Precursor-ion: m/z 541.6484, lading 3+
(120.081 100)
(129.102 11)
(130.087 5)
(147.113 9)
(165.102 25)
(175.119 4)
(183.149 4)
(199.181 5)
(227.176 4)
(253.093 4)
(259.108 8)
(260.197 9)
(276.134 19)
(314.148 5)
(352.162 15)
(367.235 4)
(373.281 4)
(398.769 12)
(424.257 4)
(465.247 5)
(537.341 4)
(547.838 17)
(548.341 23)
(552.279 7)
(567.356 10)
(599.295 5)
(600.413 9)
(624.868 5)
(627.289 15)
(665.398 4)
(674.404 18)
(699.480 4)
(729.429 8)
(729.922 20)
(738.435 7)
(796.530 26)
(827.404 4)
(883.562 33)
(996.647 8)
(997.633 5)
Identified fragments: immonium F at 120.081; y8 at 883.562; y7 at 796.530; b2 at 276.134; y12(2+) at 674.404; b5 at 627.289; int VDH at 352.162; y7(2+) at 398.769; y1-18 at 129.102; y10(2+) at 567.356; y5 at 600.413; y1 at 147.113; y2 at 260.197; b2-17 at 259.108; y9 at 996.647; y13-18(2+) at 729.429; y13(2+) at 738.435; int VDHI at 465.247; y11(2+) at 624.868; b5(2+) at 314.148; a5 at 599.295; y1-17 at 130.087; int LL-28 at 199.181; int DH at 253.093; y6 at 699.480; int PVNL at 424.257; y3 at 373.281; y12-18(2+) at 665.398; int LL at 227.176; b7 at 827.404; int PVNLL at 537.341
Rank 1: FQVDHISPVNLLLK, probability 0.99
Intensity explained: 77%
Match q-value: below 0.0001
Measured neutral mass: 1621.923 Da
Order taken from the database: N10-L11

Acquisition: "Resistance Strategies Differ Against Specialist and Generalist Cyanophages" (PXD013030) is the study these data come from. Sample details: organism: Synechococcus; treatment: cyanophage infection. For digestion, trypsin was used. Instrument = Q Exactive; fragmentation = HCD.